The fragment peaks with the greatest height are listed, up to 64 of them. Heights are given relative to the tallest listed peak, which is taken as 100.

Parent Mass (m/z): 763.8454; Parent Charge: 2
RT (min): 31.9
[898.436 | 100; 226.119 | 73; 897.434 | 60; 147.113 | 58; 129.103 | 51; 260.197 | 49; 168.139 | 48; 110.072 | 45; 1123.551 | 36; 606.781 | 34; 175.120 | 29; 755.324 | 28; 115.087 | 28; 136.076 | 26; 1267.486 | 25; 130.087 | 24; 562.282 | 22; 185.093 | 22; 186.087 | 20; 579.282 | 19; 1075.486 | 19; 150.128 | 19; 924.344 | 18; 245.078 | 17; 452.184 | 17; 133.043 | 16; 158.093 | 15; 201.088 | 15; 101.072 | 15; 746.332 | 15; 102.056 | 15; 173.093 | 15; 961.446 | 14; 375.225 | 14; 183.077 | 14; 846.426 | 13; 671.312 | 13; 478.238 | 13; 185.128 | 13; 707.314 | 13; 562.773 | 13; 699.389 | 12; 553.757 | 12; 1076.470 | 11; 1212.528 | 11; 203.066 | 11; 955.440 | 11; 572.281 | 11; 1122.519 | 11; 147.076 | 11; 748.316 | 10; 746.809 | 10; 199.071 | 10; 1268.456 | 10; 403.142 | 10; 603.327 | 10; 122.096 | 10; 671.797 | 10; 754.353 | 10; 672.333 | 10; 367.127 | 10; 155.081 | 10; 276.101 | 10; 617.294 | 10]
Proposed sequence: NAEHNEGADVDDLK
Conf.: confident, 99%
Monoisotopic mass: 1525.6645 Da | Intensity explained: 33% | Backbone bonds with an ion: 7 of 13 | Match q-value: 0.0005 | Order not fixed by the main ion series: N1-A2, E6-D11
Peak identities:
147.11: y1
260.20: y2
375.23: y3
961.45: y9
1075.49: y10
1212.53: y11
606.78: y11^2
671.31: y12^2
186.09: b2
452.18: b4
1267.49: b12
129.10: y1-H2O
130.09: y1-NH3
158.09: a2
755.32: p-NH3^2
102.06: immonium E
110.07: immonium H

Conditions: Peptides were generated by digestion with trypsin. These are HCD spectra acquired on Q Exactive.